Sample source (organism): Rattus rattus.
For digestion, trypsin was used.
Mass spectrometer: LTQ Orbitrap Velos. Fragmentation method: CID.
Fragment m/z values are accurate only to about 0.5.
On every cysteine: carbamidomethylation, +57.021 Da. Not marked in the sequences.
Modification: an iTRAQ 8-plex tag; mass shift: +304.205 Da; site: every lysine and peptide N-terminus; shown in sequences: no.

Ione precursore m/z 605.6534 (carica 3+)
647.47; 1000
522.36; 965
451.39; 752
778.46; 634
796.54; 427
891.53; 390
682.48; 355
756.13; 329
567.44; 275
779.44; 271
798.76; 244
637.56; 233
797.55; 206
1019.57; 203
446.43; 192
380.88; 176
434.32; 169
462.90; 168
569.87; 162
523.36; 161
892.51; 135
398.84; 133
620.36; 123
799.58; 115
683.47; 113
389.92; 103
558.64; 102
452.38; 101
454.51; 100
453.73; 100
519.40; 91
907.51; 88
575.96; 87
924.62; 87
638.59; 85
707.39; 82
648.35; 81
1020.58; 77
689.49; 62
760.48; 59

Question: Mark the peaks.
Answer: 380.88 (b(5)-H2O(2+)), 389.92 (b(5)(2+)), 398.84 (y(4)(2+)), 434.32 (b(1)), 446.43 (b(6)(2+)), 451.39 (y(1)), 452.38 (y(1) M+1), 462.90 (y(5)(2+)), 519.40 (y(6)(2+)), 522.36 (y(2)), 523.36 (y(2) M+1), 567.44 (b(8)(2+)), 620.36 (b(3)), 647.47 (b(9)(2+)), 682.48 (y(3)), 683.47 (y(3) M+1), 689.49 (b(4)-H2O), 707.39 (b(4)), 760.48 (b(5)-H2O), 778.46 (b(5)), 796.54 (y(4)), 797.55 (y(4) M+1), 891.53 (b(6)), 892.51 (b(6) M+1), 907.51 (y(5)-NH3), 924.62 (y(5)), 1019.57 (b(7))

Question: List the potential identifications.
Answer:
1) EGESALQNCAK, 0.99